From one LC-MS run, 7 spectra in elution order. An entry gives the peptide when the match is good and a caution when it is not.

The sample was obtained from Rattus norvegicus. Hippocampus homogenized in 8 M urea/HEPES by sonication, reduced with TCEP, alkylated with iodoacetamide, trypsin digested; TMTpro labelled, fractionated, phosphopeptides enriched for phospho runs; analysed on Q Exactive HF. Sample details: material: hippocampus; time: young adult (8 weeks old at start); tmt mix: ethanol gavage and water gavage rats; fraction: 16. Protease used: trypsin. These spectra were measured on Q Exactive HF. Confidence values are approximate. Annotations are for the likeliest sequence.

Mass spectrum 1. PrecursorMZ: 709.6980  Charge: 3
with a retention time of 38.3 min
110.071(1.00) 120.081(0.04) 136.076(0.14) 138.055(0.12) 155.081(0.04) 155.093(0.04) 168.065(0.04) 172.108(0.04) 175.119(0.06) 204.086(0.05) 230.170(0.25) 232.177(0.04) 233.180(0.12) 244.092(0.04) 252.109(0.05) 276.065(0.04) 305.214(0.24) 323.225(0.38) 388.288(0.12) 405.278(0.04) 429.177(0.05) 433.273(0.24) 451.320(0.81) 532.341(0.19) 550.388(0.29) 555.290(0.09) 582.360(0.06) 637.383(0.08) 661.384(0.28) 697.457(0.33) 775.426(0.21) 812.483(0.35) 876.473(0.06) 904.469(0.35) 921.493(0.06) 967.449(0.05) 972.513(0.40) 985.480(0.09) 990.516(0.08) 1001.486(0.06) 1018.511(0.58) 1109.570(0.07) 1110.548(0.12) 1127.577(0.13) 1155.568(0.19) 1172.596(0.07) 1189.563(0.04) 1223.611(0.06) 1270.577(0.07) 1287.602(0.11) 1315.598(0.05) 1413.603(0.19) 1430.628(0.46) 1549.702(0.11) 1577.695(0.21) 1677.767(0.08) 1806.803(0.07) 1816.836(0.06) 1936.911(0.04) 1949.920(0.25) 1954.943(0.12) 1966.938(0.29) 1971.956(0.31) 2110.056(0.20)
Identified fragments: 110.071 -> imm(H); 120.081 -> imm(F); 244.092 -> internal EN; 252.109 -> internal NH; 276.065 -> internal C(cam)D; 305.214 -> intact tag; 405.278 -> a1; 433.273 -> b1; 451.320 -> y1; 532.341 -> b2; 550.388 -> y2; 555.290 -> y6^2; 661.384 -> b3; 697.457 -> y3; 775.426 -> b4; 812.483 -> y4; 876.473 -> a5; 904.469 -> b5; 972.513 -> y5; 990.516 -> a6; 1001.486 -> b6-NH3; 1018.511 -> b6; 1109.570 -> y6; 1127.577 -> a7; 1155.568 -> b7; 1223.611 -> y7; 1287.602 -> a8; 1315.598 -> b8; 1413.603 -> b9-NH3; 1430.628 -> b9; 1549.702 -> a10; 1577.695 -> b10
Peptide: (tmtpro)-QVENENHC(cam)DFVK(tmtpro)
Match confidence: 99%
Modified residues: a TMTpro tag on the N-terminus, carbamidomethylation on C8 and a TMTpro tag on K12
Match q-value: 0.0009
Specificity: one end was not made by the enzyme

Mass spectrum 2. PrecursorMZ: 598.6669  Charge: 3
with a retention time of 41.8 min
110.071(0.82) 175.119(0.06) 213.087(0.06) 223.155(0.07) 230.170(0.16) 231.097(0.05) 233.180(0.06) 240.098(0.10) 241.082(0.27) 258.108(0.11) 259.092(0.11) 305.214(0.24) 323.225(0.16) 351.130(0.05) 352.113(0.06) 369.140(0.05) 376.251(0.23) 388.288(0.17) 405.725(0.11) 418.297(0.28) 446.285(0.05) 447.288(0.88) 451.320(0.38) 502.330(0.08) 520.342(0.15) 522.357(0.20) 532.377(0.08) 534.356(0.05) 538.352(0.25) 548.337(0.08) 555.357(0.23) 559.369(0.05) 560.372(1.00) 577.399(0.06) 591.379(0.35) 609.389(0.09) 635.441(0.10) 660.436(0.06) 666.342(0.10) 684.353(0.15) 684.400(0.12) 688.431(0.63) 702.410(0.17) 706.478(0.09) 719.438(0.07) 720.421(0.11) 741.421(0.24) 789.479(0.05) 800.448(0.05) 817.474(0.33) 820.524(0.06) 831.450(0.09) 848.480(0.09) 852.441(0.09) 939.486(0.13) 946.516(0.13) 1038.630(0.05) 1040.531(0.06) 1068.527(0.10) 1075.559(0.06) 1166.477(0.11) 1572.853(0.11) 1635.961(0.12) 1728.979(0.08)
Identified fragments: none made
Peptide: no peptide assigned

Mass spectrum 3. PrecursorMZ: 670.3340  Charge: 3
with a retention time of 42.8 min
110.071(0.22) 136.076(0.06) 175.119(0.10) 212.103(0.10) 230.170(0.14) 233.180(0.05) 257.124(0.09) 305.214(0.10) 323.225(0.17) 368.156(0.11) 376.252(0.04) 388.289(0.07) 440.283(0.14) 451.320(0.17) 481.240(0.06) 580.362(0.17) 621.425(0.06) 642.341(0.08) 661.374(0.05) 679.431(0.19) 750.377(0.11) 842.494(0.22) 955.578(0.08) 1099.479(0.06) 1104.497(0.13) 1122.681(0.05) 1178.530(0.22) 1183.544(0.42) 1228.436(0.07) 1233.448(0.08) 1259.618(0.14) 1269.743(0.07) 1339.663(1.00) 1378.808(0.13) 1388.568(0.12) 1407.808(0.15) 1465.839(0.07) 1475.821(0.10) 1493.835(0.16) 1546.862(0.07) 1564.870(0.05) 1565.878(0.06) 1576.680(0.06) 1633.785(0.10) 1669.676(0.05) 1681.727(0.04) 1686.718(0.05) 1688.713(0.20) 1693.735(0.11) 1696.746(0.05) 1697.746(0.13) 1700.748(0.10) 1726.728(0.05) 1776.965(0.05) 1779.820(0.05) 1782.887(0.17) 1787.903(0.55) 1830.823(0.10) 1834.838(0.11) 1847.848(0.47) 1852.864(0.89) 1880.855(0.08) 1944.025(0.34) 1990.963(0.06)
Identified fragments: 305.214 -> intact tag; 376.252 -> b1; 451.320 -> y1; 621.425 -> y3; 750.377 -> b4; 1259.618 -> y9; 1388.568 -> b10
Peptide: (tmtpro)-AC(cam)VDSNENGDLGK(tmtpro) with a sodium ion in place of a proton (+21.982 Da) (unlocalised)
Match confidence: 30%

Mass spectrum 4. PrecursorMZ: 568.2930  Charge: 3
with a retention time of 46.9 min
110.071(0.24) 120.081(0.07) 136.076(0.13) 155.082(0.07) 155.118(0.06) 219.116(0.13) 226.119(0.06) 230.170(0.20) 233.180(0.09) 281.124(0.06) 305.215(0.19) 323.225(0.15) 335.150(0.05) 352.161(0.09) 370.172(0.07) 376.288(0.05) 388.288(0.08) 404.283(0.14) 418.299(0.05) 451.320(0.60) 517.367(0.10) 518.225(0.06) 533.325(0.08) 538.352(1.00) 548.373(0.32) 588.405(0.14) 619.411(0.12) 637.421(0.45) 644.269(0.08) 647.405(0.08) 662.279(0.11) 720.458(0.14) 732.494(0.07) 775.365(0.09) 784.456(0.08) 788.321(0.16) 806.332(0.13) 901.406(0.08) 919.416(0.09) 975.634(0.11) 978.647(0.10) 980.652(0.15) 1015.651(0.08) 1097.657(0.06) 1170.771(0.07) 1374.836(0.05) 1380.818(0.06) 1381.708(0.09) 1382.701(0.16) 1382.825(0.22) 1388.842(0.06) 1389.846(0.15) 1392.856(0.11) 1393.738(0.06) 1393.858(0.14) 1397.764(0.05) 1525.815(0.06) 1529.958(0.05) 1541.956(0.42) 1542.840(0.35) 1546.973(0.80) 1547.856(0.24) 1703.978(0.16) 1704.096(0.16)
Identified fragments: 136.076 -> imm(Y); 226.119 -> internal PGA; 281.124 -> b4-H2O; 305.215 -> intact tag; 352.161 -> b5-H2O; 370.172 -> b5; 451.320 -> y1; 518.225 -> internal PGAYE; 538.352 -> y2; 619.411 -> y3-H2O; 637.421 -> y3; 644.269 -> b7-H2O; 662.279 -> b7; 720.458 -> y4-CH4SO; 784.456 -> y4; 788.321 -> b9-H2O; 806.332 -> b9; 901.406 -> b10-H2O; 919.416 -> b10; 1397.764 -> y11-CH4SO
Peptide: SGPGAYESGIM(ox)VSK(tmtpro)
Match confidence: 99%
Modified residues: oxidation on M11 and a TMTpro tag on K14
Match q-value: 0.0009
Protein: Voltage-dependent calcium channel subunit alpha-2/delta-1 (Cacna2d1, P54290)

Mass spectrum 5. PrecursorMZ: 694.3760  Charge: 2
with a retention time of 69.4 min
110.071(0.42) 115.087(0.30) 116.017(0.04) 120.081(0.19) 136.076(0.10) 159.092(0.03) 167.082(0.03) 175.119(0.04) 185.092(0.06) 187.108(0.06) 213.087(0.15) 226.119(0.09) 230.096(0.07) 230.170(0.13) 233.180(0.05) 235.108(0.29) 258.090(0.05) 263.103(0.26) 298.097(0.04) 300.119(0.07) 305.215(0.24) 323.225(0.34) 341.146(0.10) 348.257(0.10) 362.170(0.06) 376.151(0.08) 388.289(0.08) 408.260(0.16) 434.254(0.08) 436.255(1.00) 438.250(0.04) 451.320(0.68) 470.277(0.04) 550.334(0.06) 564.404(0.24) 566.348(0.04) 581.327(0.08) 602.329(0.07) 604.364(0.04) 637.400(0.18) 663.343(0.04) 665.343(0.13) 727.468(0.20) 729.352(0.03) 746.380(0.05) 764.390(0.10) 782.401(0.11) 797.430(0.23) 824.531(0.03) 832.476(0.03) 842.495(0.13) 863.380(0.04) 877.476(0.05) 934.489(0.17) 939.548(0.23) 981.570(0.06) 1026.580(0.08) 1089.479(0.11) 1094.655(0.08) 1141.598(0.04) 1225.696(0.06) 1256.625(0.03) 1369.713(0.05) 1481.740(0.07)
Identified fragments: 120.081 -> imm(F); 136.076 -> imm(Y); 235.108 -> a2; 263.103 -> b2; 300.119 -> internal SPD; 305.215 -> intact tag; 362.170 -> b3; 376.151 -> internal PDY; 451.320 -> y1; 470.277 -> y5^2; 564.404 -> y2; 727.468 -> y3; 842.495 -> y4; 939.548 -> y5; 1026.580 -> y6
Peptide: DFVSPDYLK(tmtpro)
Match confidence: 99%
Modified residues: a TMTpro tag on K9
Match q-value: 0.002
Protein: Glycerophosphodiester phosphodiesterase 1 (Gde1, Q9JL55)

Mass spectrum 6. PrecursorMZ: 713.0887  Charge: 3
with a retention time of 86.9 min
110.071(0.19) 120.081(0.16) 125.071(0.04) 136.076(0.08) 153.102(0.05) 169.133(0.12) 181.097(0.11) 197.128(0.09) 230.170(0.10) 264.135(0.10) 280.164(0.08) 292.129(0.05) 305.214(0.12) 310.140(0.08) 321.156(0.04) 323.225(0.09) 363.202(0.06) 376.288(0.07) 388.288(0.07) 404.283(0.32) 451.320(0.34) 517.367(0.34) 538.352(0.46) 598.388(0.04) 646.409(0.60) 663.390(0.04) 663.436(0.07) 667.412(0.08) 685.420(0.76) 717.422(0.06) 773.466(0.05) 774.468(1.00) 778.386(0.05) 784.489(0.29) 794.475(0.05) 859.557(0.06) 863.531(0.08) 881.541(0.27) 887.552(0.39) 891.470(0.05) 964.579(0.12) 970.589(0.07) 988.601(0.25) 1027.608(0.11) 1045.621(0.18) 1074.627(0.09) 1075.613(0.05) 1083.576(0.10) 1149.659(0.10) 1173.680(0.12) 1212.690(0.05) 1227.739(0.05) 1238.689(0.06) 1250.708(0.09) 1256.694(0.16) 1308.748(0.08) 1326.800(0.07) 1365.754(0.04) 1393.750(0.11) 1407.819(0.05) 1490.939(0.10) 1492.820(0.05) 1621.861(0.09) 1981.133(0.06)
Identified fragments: none made
Peptide: unknown

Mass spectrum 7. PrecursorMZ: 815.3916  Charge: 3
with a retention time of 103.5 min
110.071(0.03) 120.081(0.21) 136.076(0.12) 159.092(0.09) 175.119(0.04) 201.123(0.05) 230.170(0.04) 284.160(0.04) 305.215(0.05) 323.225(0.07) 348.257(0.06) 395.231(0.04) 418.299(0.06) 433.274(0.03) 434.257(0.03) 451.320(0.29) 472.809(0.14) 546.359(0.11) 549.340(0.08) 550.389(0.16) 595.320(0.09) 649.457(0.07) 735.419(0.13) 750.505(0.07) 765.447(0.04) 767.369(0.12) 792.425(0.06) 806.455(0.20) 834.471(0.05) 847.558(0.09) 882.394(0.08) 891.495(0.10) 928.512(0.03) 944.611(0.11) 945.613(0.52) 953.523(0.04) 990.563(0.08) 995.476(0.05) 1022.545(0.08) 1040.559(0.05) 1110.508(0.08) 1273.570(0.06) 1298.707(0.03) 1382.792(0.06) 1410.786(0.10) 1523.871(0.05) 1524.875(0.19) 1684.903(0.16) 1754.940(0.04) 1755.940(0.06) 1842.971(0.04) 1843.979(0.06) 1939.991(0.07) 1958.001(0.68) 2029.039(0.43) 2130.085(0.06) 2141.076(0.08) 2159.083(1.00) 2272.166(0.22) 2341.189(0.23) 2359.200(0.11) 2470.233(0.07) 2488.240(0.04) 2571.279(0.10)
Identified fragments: 120.081 -> imm(F); 136.076 -> imm(Y); 159.092 -> imm(W); 175.119 -> y1; 305.215 -> intact tag; 418.299 -> b1; 549.340 -> b2; 595.320 -> y5; 735.419 -> b3; 767.369 -> y7; 806.455 -> b4; 882.394 -> y8; 953.523 -> b5; 995.476 -> y9; 1022.545 -> b6-H2O; 1040.559 -> b6; 1110.508 -> y10; 1273.570 -> y11
Peptide: (tmtpro)-LMWAFSMYDLDGN(deam)GYISR
Match confidence: 95%
Modified residues: a TMTpro tag on the N-terminus and deamidation on N13
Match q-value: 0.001